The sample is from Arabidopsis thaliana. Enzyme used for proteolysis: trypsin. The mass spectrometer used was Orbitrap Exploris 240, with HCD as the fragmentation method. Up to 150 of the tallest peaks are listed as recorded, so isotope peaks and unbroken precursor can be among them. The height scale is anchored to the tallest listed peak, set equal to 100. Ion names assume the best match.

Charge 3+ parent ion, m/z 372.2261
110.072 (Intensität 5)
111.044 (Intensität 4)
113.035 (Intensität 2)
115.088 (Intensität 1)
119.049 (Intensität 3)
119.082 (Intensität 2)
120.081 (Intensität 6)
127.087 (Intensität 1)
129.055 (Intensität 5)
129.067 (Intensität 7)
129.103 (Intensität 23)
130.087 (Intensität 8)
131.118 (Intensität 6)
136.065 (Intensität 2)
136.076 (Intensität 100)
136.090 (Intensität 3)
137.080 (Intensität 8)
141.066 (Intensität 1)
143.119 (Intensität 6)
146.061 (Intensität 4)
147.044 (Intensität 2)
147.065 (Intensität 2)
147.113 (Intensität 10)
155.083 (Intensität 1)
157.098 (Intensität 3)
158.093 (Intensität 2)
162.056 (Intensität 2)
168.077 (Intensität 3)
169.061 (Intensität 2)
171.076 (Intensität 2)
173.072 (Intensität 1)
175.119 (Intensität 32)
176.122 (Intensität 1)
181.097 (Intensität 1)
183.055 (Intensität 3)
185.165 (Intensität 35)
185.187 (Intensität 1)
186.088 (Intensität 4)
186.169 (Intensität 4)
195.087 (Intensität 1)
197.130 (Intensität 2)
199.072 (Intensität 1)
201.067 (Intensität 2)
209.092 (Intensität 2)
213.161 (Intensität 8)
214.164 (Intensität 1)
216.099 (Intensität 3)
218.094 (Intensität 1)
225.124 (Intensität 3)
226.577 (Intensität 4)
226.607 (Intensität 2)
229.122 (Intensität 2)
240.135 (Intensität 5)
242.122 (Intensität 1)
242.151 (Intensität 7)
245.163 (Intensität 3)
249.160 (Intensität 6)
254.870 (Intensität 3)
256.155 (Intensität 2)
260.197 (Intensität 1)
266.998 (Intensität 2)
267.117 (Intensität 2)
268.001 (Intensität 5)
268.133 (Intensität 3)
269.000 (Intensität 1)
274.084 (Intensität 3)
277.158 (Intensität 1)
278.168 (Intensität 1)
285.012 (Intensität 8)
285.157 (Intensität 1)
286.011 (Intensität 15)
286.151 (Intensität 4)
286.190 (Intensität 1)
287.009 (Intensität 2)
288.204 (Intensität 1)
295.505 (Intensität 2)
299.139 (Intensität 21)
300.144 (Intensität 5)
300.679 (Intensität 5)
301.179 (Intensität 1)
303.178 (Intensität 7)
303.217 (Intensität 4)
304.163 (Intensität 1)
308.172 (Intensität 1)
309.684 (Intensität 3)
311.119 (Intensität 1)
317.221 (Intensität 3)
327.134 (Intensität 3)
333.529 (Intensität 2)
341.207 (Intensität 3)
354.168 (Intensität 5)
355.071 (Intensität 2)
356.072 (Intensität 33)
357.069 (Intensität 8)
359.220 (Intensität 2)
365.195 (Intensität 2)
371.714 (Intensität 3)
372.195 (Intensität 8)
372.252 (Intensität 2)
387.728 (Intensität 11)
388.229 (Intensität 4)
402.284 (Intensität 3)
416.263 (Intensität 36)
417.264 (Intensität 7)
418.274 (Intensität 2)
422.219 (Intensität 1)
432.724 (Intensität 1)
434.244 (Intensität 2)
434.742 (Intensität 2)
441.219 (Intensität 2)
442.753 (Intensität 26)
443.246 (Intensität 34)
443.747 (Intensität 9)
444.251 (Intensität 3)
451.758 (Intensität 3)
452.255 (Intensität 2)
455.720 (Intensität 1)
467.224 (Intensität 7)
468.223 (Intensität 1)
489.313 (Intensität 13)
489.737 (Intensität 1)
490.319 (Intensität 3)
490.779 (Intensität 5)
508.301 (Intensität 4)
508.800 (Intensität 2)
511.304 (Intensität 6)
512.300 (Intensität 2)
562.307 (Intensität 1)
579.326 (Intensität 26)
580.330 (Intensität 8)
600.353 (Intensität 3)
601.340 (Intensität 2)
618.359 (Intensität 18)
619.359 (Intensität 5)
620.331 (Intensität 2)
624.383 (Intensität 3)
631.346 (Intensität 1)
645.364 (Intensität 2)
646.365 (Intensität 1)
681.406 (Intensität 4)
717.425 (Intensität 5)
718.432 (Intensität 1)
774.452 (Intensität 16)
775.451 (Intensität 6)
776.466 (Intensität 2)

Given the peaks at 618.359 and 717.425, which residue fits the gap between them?
Gap: 99.066 | Match: valine (V) | Residue mass: 99.068

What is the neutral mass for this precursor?
Using (m/z − 1.00728) × 3, the mass is 1113.656 Da.

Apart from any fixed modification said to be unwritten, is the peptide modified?
No modification to report.

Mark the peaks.
175.119 y1 +R, 303.217 y2 +K, 402.284 y3 +V, 489.313 y4 +S, 245.163 y4²⁺, 618.359 y5 +E, 309.684 y5²⁺, 717.425 y6 +V, 359.220 y6²⁺, 774.452 y7 +G, 387.728 y7²⁺, 451.758 y8²⁺ +Q, 508.301 y9²⁺ +L, 213.161 b2 +VL, 158.093 y1-NH3, 286.190 y2-NH3, 600.353 y5-H2O, 601.340 y5-NH3, 300.679 y5-H2O²⁺, 442.753 y8-H2O²⁺, 443.246 y8-NH3²⁺, 185.165 a2, 285.157 QGV internal, 444.251 ESVK internal, 176.122 y1 13C, 186.169 a2 13C, 214.164 b2 13C, 301.179 y5-H2O²⁺ 13C, 388.229 y7²⁺ 13C, 443.747 y8-NH3²⁺ 13C, 490.319 y4 13C, 508.800 y9²⁺ 13C, 619.359 y5 13C, 718.432 y6 13C, 775.451 y7 13C

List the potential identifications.
1) VLQGVESVKR 0.99

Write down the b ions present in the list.
b2.

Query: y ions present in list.
y1, y2, y3, y4, y5, y6, y7, y8 and y9.

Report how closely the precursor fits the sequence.
The m/z calculates to 372.2241, so the error is +5.3 ppm.